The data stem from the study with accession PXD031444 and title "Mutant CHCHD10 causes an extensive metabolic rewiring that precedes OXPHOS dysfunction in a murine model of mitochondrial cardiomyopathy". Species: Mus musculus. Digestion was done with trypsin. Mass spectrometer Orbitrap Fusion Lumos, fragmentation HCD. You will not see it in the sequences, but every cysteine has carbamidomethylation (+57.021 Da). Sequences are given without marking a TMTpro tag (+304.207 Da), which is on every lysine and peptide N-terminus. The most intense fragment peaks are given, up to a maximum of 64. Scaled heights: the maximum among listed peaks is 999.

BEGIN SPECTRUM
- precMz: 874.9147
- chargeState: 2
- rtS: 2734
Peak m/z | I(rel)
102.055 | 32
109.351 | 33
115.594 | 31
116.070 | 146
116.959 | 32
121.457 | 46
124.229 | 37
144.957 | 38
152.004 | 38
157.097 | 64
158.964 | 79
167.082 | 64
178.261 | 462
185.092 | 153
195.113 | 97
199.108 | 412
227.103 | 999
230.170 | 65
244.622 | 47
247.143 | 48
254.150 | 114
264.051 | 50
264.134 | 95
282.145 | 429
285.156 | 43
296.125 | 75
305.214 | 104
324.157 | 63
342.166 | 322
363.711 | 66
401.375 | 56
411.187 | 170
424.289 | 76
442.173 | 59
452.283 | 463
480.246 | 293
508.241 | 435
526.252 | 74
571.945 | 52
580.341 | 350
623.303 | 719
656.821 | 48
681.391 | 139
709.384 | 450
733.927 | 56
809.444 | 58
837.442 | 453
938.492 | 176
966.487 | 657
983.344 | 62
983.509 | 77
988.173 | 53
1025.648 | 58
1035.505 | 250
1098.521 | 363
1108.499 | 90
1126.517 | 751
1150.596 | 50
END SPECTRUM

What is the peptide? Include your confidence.
FQEQECPPSPEP
Posterior probability: 99%
Close rivals: none found

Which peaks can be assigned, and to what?
227.103 is y2-H2O, 1126.517 is b6, 623.303 is y6, 966.487 is b5, 452.283 is b1, 837.442 is b4, 709.384 is b3, 508.241 is y5-H2O, 282.145 is internal-PPS, 1098.521 is a6, 580.341 is b2, 342.166 is y3, 938.492 is a5, 411.187 is y4-H2O, 185.092 is internal-PS, 116.070 is y1, 681.391 is a3, 305.214 is cleaved tag, 195.113 is internal-PP, 264.134 is internal-PPS-H2O, 1108.499 is b6-H2O, 424.289 is a1, 526.252 is y5, 157.097 is internal-PS-CO, 167.082 is internal-PS-H2O, 324.157 is y3-H2O, 442.173 is internal-CPPS, 809.444 is a4, 102.055 is Imm-E

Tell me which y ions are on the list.
y1, y3, y5 and y6.

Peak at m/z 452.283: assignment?
Peak m/z 452.283 -> b1: the first residue (F), charge 1+.

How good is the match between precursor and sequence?
Theoretical m/z = 874.9097, thus error = +5.7 ppm.

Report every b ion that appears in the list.
b1, b2, b3, b4, b5 and b6.